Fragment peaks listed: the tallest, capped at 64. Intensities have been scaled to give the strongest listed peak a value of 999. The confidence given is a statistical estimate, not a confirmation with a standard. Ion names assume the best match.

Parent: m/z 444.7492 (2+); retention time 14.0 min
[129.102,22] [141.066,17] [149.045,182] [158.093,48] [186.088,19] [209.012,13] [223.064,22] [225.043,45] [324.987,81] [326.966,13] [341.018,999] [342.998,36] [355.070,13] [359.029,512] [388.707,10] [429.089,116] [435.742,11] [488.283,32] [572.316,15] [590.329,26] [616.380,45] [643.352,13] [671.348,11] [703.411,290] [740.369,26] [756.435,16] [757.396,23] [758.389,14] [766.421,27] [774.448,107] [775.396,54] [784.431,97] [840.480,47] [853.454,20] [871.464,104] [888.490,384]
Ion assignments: {"488.283": "y4", "616.380": "y5 +K", "703.411": "y6 +S", "774.448": "y7 +A", "186.088": "b2 +NA", "757.396": "b7", "756.435": "y7-H2O", "740.369": "b7-NH3", "158.093": "a2", "435.742": "precursor-H2O^2", "888.490": "precursor"}
Top hit: NASKRAEL
Chance of being right: 99%
Other possibilities: none
Mods: none
Formula: C36H65N13O13
Observed mass: 887.484 Da
Order taken from the database: R5-E7

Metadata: Organism of origin: Homo sapiens. Experimental condition: material: primary tumor tissue (colon); clinical group: colorectal adenocarcinoma; extract: HLA class I peptides (W6/32 immunoprecipitation). Digestion: none; peptides measured without protease treatment. What were the spectra measured on? Orbitrap Ascend.